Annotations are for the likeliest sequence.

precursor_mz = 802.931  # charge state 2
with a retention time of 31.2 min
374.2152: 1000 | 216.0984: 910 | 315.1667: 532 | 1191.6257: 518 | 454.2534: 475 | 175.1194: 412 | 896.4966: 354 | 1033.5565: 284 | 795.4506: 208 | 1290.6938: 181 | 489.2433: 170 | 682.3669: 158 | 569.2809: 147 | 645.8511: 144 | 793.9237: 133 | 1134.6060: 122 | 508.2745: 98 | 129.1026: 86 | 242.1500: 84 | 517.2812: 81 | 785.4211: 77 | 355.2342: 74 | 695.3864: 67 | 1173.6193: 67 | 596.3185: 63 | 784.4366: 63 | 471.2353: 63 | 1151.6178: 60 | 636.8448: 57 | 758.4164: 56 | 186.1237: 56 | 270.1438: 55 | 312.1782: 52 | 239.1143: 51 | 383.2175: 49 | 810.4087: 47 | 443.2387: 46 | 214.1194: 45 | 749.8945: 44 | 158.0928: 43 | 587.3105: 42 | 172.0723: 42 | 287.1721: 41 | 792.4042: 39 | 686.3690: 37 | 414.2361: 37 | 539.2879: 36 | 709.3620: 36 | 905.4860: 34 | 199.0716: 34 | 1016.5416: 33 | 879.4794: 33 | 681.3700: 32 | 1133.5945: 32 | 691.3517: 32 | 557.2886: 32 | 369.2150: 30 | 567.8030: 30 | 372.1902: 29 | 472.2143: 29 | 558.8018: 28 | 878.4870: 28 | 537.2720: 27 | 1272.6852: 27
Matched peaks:
175.1194	y1 +R
312.1782	y2 +H
383.2175	y3 +A
454.2534	y4 +A
569.2809	y5 +D
682.3669	y6 +I
795.4506	y7 +L
896.4966	y8 +T
1033.5565	y9 +H
517.2812	y9++
1134.6060	y10 +T
567.8030	y10++
1191.6257	y11 +G
596.3185	y11++
1290.6938	y12 +V
645.8511	y12++
695.3864	y13++ +V
216.0984	b2 +TN
315.1667	b3 +V
414.2361	b4 +V
709.3620	b7 +GTH
810.4087	b8 +T
1151.6178	b11 +LID
158.0928	y1-NH3
878.4870	y8-H2O
508.2745	y9-H2O++
558.8018	y10-H2O++
1173.6193	y11-H2O
587.3105	y11-H2O++
1272.6852	y12-H2O
636.8448	y12-H2O++
199.0716	b2-NH3
691.3517	b7-H2O
792.4042	b8-H2O
905.4860	b9-H2O
1133.5945	b11-H2O
287.1721	a3
681.3700	a7
793.9237	precursor-H2O++
186.1237	NV-CO internal
214.1194	NV internal
239.1143	TH internal
Possible peptides:
1) TNVVGTHTLIDAAHR | 0.99
Elemental formula: C68H113N23O22; Monoisotopic mass: 1603.8431 Da; Bond coverage: 13 of 14; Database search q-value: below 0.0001; Taxon: Streptomyces peucetius

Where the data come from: organism=Streptomyces peucetius subsp. caesius. Cleaved with trypsin. Acquisition details: instrument Q Exactive HF, fragmentation HCD.